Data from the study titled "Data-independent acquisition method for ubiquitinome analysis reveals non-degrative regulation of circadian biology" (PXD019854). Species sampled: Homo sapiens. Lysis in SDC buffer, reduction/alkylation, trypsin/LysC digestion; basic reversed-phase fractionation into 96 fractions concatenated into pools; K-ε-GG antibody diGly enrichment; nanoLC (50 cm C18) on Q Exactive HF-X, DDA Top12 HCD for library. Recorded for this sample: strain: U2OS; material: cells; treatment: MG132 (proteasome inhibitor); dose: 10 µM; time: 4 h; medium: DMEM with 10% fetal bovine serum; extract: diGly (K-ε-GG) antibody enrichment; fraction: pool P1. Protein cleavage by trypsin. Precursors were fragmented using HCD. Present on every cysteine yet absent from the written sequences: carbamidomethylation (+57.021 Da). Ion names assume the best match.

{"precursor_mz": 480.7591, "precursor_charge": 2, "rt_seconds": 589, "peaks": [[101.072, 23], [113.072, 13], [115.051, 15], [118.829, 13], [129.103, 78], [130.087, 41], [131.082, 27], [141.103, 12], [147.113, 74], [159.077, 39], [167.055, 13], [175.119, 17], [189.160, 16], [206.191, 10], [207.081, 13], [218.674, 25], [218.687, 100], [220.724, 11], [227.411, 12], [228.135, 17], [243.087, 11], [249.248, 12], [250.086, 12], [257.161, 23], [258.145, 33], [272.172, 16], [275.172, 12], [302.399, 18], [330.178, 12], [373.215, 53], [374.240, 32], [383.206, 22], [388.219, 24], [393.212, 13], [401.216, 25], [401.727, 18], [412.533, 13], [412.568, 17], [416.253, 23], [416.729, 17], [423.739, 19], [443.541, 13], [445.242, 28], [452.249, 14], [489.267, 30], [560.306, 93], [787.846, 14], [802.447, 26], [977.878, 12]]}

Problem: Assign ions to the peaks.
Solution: {"147.113": "y1 +K", "275.172": "y2 +Q", "374.240": "y3 +V", "489.267": "y4 +D", "560.306": "y5 +A", "802.447": "y6 +K(gg)", "401.727": "y6++", "445.242": "y7++ +S", "159.077": "b2 +AS", "401.216": "b3 +K(gg)", "129.103": "y1-H2O", "130.087": "y1-NH3", "257.161": "y2-H2O", "258.145": "y2-NH3", "393.212": "y6-NH3++", "383.206": "b3-H2O", "131.082": "a2", "228.135": "internal-VQ", "330.178": "internal-SK(gg)", "101.072": "imm(Q)"}

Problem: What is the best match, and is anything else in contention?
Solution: ASK(gg)ADVQK
Match confidence: very strong